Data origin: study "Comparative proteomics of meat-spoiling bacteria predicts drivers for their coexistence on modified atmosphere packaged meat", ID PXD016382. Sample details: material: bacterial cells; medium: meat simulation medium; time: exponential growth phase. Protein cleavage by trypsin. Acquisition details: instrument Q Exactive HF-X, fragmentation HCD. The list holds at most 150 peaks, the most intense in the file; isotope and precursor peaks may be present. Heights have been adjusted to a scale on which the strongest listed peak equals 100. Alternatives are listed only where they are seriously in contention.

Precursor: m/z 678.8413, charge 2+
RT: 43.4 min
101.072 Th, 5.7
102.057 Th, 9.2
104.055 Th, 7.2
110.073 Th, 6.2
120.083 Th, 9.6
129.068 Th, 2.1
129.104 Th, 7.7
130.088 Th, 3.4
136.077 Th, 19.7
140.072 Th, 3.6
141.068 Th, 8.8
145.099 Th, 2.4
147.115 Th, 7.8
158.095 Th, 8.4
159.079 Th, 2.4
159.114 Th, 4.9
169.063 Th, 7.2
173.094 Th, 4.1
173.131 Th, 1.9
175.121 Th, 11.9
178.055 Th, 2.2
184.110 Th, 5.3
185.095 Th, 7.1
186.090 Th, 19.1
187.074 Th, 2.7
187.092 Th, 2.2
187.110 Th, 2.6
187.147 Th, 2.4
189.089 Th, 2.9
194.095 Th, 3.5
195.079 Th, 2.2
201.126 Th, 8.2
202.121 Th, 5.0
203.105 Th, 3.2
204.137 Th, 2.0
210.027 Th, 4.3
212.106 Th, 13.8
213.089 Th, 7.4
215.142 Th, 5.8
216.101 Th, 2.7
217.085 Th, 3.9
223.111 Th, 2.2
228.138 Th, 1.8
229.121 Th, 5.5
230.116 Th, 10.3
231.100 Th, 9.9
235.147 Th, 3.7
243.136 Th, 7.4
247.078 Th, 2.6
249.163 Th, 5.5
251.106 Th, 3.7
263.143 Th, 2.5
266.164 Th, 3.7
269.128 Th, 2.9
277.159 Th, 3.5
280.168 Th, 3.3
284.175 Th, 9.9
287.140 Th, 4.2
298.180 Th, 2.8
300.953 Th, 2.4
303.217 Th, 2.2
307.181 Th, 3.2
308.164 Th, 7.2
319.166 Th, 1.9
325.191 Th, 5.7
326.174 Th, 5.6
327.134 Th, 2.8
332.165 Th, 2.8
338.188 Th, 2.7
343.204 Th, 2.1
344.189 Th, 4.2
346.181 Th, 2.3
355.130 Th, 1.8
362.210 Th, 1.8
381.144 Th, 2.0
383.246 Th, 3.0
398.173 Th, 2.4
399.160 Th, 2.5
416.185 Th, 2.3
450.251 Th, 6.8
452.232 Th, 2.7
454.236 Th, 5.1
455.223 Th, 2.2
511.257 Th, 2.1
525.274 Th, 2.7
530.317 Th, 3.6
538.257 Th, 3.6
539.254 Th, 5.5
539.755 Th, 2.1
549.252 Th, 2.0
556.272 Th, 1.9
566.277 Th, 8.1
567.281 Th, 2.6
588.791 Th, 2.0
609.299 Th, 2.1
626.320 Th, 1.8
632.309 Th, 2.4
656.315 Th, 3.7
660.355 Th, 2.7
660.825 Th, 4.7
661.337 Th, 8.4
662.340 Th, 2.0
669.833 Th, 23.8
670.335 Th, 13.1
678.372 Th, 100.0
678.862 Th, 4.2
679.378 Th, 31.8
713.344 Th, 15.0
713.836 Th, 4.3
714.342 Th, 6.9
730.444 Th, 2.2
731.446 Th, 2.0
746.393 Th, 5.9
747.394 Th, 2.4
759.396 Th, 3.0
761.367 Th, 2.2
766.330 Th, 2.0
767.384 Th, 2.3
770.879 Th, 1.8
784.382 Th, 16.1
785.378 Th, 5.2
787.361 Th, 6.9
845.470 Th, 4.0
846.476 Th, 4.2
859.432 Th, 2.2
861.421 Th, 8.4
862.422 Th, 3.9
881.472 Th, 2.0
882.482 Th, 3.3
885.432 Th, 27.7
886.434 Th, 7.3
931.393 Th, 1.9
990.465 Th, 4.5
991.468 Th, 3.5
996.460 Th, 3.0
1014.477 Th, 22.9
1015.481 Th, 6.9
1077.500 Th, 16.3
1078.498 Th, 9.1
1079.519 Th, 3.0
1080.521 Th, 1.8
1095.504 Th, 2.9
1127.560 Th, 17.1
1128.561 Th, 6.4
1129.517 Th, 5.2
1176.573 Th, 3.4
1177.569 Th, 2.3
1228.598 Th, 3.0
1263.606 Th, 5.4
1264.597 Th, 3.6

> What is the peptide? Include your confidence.
#1 QTIETAFNNYR (prob. 99%)

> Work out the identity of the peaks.
a1: 101.07
immonium E: 102.06
immonium F: 120.08
immonium Y: 136.08
y1-NH3: 158.10
y1: 175.12
a2: 202.12
b2-H2O: 212.11
b2-NH3: 213.09
b2: 230.12
b3-H2O: 325.19
b3-NH3: 326.17
y2: 338.19
b3: 343.20
y3: 452.23
b4-H2O: 454.24
b4-NH3: 455.22
y4-NH3: 549.25
b5-NH3: 556.27
y4: 566.28
y4 M+1: 567.28
b6-H2O: 626.32
parent-H2O^2: 669.83
parent-H2O^2 M+1: 670.34
y5: 713.34
y5 M+1: 714.34
y6: 784.38
y7: 885.43
y7 M+1: 886.43
y8-H2O: 996.46
y8: 1014.48
y8 M+1: 1015.48
y9: 1127.56
y9 M+1: 1128.56
Likely co-fragmented peptide: VEDNIMMYGSAK/2 at m/z 679.32, with y1 147.12, b2 229.12, y4 362.21, y5 525.27, y6 656.32, y7 787.36, y10 1129.52